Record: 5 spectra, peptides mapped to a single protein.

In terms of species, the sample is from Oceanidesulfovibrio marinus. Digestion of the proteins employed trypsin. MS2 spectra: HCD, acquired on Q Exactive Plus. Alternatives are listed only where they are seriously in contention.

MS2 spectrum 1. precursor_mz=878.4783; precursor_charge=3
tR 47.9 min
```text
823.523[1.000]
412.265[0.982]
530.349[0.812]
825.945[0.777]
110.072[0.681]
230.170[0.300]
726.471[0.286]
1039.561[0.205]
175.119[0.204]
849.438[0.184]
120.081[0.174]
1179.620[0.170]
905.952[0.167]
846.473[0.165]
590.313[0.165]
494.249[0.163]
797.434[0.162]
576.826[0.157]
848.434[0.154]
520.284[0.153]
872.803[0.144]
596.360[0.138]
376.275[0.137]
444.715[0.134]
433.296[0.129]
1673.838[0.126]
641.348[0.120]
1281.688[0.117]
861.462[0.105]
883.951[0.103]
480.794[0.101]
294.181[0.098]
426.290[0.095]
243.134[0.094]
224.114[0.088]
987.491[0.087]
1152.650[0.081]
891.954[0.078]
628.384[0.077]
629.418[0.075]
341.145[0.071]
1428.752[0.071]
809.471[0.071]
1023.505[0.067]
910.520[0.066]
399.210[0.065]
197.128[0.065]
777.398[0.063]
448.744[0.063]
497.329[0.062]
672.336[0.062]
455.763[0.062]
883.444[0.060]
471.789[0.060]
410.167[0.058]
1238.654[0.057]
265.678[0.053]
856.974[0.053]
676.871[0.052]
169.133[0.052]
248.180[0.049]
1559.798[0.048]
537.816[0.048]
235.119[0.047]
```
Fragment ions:
  376.275 y1 +K[+229.1629]
  433.296 y2 +G
  530.349 y3 +P
  265.678 y3++
  629.418 y4 +V
  726.471 y5 +P
  823.523 y6 +P
  412.265 y6++
  480.794 y7++ +H
  537.816 y8++ +N
  676.871 y10++ +FM
  426.290 b2 +[+229.1629]-PV
  497.329 b3 +A
  797.434 b6 +NAD
  910.520 b7 +L
  1039.561 b8 +E
  1152.650 b9 +I
  1281.688 b10 +E
  1428.752 b11 +F
  1559.798 b12 +M
  1673.838 b13 +N
  905.952 b14++ +H
  872.803 precursor-NH3+++
  169.133 internal-PV-CO
  197.128 internal-PV
  235.119 internal-HP
  243.134 internal-LE
  294.181 internal-PPV
  110.072 imm. H
  120.081 imm. F
  230.170 intact tag
Candidate sequences: {"[+229.1629]-PVANADLEIEFMNHPPVPGK[+229.1629]": "99%"}

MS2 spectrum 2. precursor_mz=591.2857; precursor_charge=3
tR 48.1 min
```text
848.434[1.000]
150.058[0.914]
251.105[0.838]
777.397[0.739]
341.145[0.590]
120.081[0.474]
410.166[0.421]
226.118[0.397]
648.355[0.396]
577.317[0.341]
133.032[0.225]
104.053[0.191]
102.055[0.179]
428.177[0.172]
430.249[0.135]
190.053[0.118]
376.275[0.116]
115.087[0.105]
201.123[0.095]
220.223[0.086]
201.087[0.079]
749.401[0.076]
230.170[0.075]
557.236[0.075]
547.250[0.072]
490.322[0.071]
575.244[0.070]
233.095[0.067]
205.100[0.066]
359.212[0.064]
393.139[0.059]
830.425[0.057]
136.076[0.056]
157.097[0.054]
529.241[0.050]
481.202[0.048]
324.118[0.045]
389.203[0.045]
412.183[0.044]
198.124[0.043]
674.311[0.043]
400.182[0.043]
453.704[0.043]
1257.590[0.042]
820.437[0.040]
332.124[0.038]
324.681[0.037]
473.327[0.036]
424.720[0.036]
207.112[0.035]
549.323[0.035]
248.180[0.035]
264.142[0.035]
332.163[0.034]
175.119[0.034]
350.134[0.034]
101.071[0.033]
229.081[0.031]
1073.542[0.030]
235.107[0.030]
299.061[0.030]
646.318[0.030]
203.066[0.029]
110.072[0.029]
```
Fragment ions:
  150.058 y1 +M
  251.105 y2 +T
  359.212 b1 +[+229.1629]-E
  430.249 b2 +A
  577.317 b3 +F
  648.355 b4 +A
  777.397 b5 +E
  848.434 b6 +A
  1073.542 b8 +PQ
  233.095 y2-H2O
  332.163 y3-H2O
  830.425 b6-H2O
  1257.590 b10-H2O
  549.323 a3
  749.401 a5
  820.437 a6
  198.124 internal-PQ-CO
  201.087 internal-AE
  201.123 internal-VT
  203.066 internal-DS
  207.112 internal-SF-CO
  226.118 internal-PQ
  235.107 internal-SF
  332.124 internal-DSF-H2O
  341.145 internal-PQD
  350.134 internal-DSF
  412.183 internal-APQD
  428.177 internal-PQDS
  575.244 internal-PQDSF
  674.311 internal-PQDSFV
  101.071 imm. Q
  102.055 imm. E
  104.053 imm. M
  120.081 imm. F
  230.170 intact tag
Candidate sequences: {"[+229.1629]-EAFAEAPQDSFVTM": "99%"}

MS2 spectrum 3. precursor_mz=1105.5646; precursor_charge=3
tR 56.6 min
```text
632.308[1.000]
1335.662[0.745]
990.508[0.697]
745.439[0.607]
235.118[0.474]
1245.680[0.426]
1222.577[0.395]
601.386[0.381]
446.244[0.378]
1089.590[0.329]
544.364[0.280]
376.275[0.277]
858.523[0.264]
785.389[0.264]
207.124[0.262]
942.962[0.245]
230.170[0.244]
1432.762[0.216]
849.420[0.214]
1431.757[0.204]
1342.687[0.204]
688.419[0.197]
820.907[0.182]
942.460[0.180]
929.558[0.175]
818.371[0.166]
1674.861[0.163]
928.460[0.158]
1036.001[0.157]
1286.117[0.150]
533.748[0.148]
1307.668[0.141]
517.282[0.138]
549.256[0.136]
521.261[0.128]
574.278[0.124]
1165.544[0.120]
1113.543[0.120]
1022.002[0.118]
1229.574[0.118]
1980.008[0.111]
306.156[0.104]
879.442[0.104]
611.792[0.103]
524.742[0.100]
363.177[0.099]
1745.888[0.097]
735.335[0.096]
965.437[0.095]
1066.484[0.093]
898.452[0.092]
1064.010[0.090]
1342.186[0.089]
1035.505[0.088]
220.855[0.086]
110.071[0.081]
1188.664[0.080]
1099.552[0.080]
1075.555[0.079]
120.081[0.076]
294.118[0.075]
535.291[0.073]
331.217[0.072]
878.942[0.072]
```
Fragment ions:
  376.275 y1 +K[+229.1629]
  544.364 y3 +PA
  601.386 y4 +G
  688.419 y5 +S
  745.439 y6 +G
  858.523 y7 +L
  929.558 y8 +A
  1089.590 y9 +C[+57.0215]
  1188.664 y10 +V
  1245.680 y11 +G
  1431.757 y12 +W
  1674.861 y14 +GW
  1745.888 y15 +A
  1980.008 y17 +PH
  990.508 y17++
  1075.555 y19++ +GI
  1342.186 y24++
  331.217 b1 +[+229.1629]-T
  446.244 b2 +D
  517.282 b3 +A
  632.308 b4 +N[+0.9840]
  818.371 b6 +GE
  965.437 b7 +F
  1066.484 b8 +T
  1222.577 b10 +VG
  1335.662 b11 +I
  785.389 b13++ +PH
  820.907 b14++ +A
  849.420 b15++ +G
  942.460 b16++ +W
  1035.505 b17++ +W
  1064.010 b18++ +G
  1113.543 b19++ +V
  1307.668 a11
  1099.552 precursor-H2O+++
  207.124 internal-PH-CO
  235.118 internal-PH
  306.156 internal-PHA
  363.177 internal-PHAG
  549.256 internal-PHAGW
  735.335 internal-PHAGWW
  110.071 imm. H
  120.081 imm. F
  230.170 intact tag
  942.962 b16++ iso1
  1036.001 b17++ iso1
  1342.687 y24++ iso1
  1432.762 y12 iso1
Candidate sequences: {"[+229.1629]-TDAN[+0.9840]GEFTVGIPHAGWWGVC[+57.0215]ALGSGPAK[+229.1629]": "99%"}

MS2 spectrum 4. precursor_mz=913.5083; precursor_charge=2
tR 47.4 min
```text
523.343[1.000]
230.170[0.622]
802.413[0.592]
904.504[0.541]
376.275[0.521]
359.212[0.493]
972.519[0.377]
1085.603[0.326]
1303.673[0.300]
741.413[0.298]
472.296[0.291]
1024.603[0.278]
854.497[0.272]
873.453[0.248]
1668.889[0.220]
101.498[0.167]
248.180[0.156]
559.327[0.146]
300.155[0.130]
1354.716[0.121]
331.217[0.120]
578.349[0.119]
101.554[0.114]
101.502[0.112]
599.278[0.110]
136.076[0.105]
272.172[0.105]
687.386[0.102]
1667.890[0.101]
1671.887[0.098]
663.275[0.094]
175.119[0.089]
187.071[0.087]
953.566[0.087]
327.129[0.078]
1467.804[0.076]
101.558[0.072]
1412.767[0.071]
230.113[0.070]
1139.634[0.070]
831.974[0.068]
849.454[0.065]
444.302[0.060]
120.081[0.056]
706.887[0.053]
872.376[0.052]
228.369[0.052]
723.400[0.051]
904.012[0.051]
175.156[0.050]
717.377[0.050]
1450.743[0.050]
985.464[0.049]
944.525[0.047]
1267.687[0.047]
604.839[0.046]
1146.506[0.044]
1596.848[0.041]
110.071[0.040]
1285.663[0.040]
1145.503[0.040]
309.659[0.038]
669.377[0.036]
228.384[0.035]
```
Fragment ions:
  376.275 y1 +K[+229.1629]
  523.343 y2 +F
  741.413 y3 +W[+31.9898]
  854.497 y4 +L
  953.566 y5 +V
  1024.603 y6 +A
  1139.634 y7 +D
  1267.687 y8 +Q
  1354.716 y9 +S
  1467.804 y10 +L
  359.212 b1 +[+229.1629]-E
  472.296 b2 +L
  559.327 b3 +S
  687.386 b4 +Q
  802.413 b5 +D
  873.453 b6 +A
  972.519 b7 +V
  1085.603 b8 +L
  1303.673 b9 +W[+31.9898]
  1450.743 b10 +F
  723.400 y3-H2O
  669.377 b4-H2O
  1285.663 b9-H2O
  331.217 a1
  444.302 a2
  944.525 a7
  904.504 precursor-H2O++
  187.071 internal-DA
  120.081 imm. F
  230.170 intact tag
Candidate sequences: {"[+229.1629]-ELSQDAVLW[+31.9898]FK[+229.1629]": "90%"}

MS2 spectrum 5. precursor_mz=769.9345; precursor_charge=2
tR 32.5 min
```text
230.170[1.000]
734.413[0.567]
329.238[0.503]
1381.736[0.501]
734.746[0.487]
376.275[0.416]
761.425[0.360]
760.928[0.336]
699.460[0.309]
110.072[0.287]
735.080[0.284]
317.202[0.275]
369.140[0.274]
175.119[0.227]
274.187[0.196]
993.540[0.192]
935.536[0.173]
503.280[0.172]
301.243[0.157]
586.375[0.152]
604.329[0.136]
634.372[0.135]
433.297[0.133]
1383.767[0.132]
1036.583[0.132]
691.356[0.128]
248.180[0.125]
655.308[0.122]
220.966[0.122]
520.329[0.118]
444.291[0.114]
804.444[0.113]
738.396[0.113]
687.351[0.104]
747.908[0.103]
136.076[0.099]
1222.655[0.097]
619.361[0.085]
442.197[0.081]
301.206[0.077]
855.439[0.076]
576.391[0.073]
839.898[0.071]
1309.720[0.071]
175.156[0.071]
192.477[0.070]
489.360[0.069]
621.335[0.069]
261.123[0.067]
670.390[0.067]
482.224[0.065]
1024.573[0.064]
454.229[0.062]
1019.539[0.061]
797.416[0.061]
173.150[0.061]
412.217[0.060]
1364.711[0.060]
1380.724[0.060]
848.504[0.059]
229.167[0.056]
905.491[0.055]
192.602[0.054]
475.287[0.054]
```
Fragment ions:
  376.275 y1 +K[+229.1629]
  433.297 y2 +G
  520.329 y3 +S
  634.372 y4 +N
  848.504 y6 +LT
  935.536 y7 +S
  1036.583 y8 +T
  1222.655 y9 +W
  317.202 b1 +[+229.1629]-S
  503.280 b2 +W
  604.329 b3 +T
  691.356 b4 +S
  804.444 b5 +L
  905.491 b6 +T
  1019.539 b7 +N
  475.287 a2
  760.928 precursor-H2O++
  761.425 precursor-NH3++
  230.170 intact tag
Candidate sequences: {"[+229.1629]-SWTSLTNSGK[+229.1629]": "99%"}

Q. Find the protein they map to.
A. DUF4198 domain-containing protein (DQK91_18590, A0A6P1ZCS2).

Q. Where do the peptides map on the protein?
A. SWTSLTNSGK (87-96), PVANADLEIEFMNHPPVPGK (183-202), EAFAEAPQDSFVTM (208-221), TDANGEFTVGIPHAGWWGVCALGSGPAK (225-252), ELSQDAVLWFK (258-268).

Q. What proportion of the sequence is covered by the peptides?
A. 30% of the sequence (83 out of 273 residues).